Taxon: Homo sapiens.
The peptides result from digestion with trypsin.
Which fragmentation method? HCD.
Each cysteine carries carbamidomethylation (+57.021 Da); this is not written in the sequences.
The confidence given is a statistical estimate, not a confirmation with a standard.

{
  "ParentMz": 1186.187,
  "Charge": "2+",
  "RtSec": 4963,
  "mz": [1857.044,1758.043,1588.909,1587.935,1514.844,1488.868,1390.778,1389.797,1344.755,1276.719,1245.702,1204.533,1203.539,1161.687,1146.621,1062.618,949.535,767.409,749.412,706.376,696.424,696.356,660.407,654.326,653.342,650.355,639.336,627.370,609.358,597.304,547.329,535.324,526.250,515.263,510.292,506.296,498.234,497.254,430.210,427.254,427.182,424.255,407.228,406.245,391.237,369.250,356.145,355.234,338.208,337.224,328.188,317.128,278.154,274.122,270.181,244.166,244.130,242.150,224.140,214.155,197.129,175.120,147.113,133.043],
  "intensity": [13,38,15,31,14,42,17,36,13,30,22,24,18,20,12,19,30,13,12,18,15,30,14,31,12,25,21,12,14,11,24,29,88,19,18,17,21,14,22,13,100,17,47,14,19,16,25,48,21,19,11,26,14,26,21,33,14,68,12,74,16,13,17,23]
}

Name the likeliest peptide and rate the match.
1. QILCVGLVVLDVISLVDKYPK: secure, 99%

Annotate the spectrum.
y1 +K	147.11
y2 +P	244.17
y3 +Y	407.23
y4 +K	535.32
y5 +D	650.36
y6 +V	749.41
y8 +SL	949.54
y9 +I	1062.62
y10 +V	1161.69
y11 +D	1276.72
y12 +L	1389.80
y13 +V	1488.87
y14 +V	1587.94
y16 +GL	1758.04
b2 +QI	242.15
b3 +L	355.23
b4 +C	515.26
b2-H2O	224.14
b3-H2O	337.22
b3-NH3	338.21
b4-H2O	497.25
b4-NH3	498.23
b5-NH3	597.30
b6-H2O	653.34
b6-NH3	654.33
b7-NH3	767.41
a2	214.16
internal DK	244.13
internal VGL	270.18
internal LC	274.12
internal CVG	317.13
internal VLD	328.19
internal VGLV	369.25
internal VVLD	427.25
internal LCVG	430.21
Imm-C(cam)	133.04

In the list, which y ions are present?
y1, y2, y3, y4, y5, y6, y8, y9, y10, y11, y12, y13, y14 and y16.